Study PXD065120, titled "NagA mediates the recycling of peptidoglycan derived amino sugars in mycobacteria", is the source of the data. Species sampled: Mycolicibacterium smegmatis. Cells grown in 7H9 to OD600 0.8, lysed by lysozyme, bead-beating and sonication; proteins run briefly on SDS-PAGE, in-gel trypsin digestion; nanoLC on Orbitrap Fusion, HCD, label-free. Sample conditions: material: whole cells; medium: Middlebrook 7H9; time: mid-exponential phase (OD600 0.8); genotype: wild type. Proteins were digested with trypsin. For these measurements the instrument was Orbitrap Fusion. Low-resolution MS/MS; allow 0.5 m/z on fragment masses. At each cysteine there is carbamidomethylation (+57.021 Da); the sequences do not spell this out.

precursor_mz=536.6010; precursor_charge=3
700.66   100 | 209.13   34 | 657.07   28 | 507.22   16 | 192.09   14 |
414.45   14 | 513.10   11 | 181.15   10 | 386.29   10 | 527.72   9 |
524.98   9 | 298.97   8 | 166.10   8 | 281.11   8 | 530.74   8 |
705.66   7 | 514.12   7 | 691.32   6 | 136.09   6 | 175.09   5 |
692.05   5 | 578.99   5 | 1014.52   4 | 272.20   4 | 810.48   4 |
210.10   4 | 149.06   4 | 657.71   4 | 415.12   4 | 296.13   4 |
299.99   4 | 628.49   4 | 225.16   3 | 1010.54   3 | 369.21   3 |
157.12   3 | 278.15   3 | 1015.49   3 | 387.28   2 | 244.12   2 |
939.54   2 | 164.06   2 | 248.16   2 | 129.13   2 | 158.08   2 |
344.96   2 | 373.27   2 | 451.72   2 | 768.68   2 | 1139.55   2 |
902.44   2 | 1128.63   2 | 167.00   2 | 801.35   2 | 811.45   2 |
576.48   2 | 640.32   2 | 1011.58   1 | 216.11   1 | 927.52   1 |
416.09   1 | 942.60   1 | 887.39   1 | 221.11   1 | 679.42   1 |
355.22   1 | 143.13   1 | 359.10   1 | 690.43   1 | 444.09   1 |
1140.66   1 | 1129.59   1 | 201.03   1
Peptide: AHSGVEAEGLRDNPR, almost certain
PTMs: none
Error: -0.0 ppm
Intensity explained: 60%
From protein: L-lactate 2-monooxygenase (MSMEI_3870, I7FNP4)
Order taken from the database: E6-E8, G9-D12
Fragment matches:
y1-H2O	157.12
y1	175.09
a2	181.15
b2-NH3	192.09
b2	209.13
y2	272.20
b3-H2O	278.15
b3	296.13
y3-NH3	369.21
y3	386.29
y3 isotope	387.28
y7 2+	414.45
y14 3+	513.10
y10 2+	578.99
y11 2+	628.49
y12 2+	657.07
y13-H2O 2+	691.32
y13 2+	700.66
y9-NH3	1010.54
y9-NH3 isotope	1011.58